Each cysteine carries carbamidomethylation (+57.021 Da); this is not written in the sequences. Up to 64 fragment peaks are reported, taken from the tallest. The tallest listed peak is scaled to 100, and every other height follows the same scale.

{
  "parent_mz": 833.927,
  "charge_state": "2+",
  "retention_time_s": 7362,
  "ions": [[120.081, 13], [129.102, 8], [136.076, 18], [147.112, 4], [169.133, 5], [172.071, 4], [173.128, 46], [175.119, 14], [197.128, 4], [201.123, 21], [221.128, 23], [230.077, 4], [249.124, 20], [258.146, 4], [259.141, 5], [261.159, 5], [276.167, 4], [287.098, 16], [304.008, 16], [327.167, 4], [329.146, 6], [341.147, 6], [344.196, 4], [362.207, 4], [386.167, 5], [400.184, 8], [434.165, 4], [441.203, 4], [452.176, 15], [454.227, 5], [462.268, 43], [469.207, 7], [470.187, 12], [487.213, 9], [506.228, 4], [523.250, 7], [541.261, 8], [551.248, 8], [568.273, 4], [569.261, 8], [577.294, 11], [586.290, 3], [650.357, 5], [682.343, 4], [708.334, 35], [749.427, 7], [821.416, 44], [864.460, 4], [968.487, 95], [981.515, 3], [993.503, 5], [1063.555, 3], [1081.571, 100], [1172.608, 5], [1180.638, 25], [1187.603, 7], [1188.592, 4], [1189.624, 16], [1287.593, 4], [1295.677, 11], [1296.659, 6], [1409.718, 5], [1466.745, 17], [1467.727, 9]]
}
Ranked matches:
* SLGNDVLFIMDSVTR, probability 99%
Elemental formula: C72H119N19O24S; Calculated monoisotopic mass: 1665.8396 Da; Bond coverage: 12 of 14; From protein: ATPase FliI/YscN family (fliI, A0AAI8MLE3); Protein positions: 280-294; Neutral mass: 1665.839 Da; Order taken from the database: S1-L2, S12-V13
Interpreted peaks: F immonium 120.081; internal GN 172.071; a2 173.128; y1 175.119; b2 201.123; internal ND 230.077; b3 258.146; y2-NH3 259.141; internal LF 261.159; y2 276.167; internal GND 287.098; internal NDV 329.146; internal GNDV 386.167; internal LGND 400.184; y4 462.268; b5-H2O 469.207; b5-NH3 470.187; b5 487.213; b6-H2O 568.273; b6-NH3 569.261; y5 577.294; b6 586.290; b7-NH3 682.343; y6 708.334; y7 821.416; y8 968.487; y9-H2O 1063.555; y9 1081.571; y10 1180.638; y11 1295.677; y12 1409.718; y13 1466.745

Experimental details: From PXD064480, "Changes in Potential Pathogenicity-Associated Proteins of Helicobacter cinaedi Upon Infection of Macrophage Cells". The sample was taken from Helicobacter cinaedi CCUG 18818 = ATCC BAA-847. Experimental condition: strain: ATCC BAA-847. Enzymatic digestion was performed using trypsin. Spectra from Q Exactive HF.